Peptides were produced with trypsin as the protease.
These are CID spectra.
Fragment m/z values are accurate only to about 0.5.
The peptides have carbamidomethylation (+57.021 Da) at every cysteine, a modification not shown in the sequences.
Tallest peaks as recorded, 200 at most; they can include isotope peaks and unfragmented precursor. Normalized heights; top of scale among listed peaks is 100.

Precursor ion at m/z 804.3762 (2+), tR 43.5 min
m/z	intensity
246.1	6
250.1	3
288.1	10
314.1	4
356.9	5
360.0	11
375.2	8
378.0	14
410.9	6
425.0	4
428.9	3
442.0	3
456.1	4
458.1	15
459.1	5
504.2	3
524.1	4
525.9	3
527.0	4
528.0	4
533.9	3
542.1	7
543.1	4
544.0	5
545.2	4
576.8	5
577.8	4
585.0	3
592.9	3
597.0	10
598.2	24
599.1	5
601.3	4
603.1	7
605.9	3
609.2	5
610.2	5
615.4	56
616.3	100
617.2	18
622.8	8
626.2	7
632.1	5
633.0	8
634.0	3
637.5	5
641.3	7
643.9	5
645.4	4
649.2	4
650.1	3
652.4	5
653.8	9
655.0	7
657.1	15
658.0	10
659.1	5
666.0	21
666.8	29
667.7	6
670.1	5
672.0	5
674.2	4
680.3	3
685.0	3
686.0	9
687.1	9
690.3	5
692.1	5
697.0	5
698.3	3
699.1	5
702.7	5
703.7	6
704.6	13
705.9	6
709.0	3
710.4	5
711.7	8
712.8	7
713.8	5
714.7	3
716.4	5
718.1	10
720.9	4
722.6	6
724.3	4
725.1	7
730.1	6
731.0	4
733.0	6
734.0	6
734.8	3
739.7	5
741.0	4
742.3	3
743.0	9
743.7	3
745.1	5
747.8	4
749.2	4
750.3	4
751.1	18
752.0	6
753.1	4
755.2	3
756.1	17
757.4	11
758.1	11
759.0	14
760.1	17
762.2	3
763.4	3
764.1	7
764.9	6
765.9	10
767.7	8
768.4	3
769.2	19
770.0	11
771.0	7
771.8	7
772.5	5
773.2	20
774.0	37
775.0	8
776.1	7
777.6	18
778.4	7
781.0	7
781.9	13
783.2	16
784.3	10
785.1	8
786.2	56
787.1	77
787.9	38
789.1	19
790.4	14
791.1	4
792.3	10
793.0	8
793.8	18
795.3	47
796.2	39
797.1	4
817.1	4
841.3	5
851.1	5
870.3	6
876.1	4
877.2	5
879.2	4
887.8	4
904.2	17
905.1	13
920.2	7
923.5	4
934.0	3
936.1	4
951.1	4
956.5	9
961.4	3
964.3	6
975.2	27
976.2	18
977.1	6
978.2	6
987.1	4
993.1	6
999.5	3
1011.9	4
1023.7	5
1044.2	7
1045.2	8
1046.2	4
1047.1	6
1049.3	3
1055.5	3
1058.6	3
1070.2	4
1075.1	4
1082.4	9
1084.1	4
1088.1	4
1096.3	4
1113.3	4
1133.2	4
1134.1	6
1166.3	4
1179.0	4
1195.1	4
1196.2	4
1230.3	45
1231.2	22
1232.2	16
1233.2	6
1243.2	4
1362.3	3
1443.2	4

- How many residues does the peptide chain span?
  It has 15 residues.

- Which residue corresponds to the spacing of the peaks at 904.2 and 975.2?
  The spacing of 71.0 matches alanine (A), whose residue mass is 71.0.

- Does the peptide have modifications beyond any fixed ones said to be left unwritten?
  None.

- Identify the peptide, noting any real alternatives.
  1. EFTPSAADADEVEVK (high, 99%)

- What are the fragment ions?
  360.0 (b3-H2O), 378.0 (b3), 544.0 (b5-H2O), 603.1 (y5), 616.3 (y12++), 666.0 (y13++), 686.0 (b7-H2O), 718.1 (y6), 795.3 (parent-H2O++), 904.2 (y8), 975.2 (y9), 976.2 (y9 M+1), 1134.1 (b11), 1230.3 (y12), 1231.2 (y12 M+1), 1362.3 (b13)

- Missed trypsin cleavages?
  It has none.